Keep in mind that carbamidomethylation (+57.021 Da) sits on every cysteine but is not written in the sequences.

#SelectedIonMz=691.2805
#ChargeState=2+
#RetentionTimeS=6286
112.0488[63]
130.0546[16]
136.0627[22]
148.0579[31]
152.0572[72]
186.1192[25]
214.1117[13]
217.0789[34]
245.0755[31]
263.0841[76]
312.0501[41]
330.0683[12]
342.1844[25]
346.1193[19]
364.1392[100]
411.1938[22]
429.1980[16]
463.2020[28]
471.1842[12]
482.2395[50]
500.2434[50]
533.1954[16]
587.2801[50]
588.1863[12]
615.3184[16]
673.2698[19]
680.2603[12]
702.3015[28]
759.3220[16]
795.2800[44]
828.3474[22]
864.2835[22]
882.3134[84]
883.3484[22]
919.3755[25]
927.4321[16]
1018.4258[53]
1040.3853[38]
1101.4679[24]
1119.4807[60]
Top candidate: NVQSASDGCVTDE (confidence 99%)
Formula: C52H84N16O26S; Calculated mass: 1380.5463 Da; Matched intensity: 63%; Stretches of unproven order: N1-Q3, S4-A5
Annotated peaks: 148.0579 y1, 263.0841 y2, 364.1392 y3, 463.2020 y4, 680.2603 y6, 795.2800 y7, 882.3134 y8, 1040.3853 y10, 500.2434 b5, 587.2801 b6, 702.3015 b7, 759.3220 b8, 919.3755 b9, 1018.4258 b10, 1119.4807 b11, 245.0755 y2-H2O, 346.1193 y3-H2O, 411.1938 b4-H2O, 482.2395 b5-H2O, 1101.4679 b11-H2O

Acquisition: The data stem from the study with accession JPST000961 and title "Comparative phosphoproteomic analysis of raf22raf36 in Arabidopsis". Sample organism: Arabidopsis thaliana. Enzyme: trypsin. The mass spectrometer was TripleTOF 5600.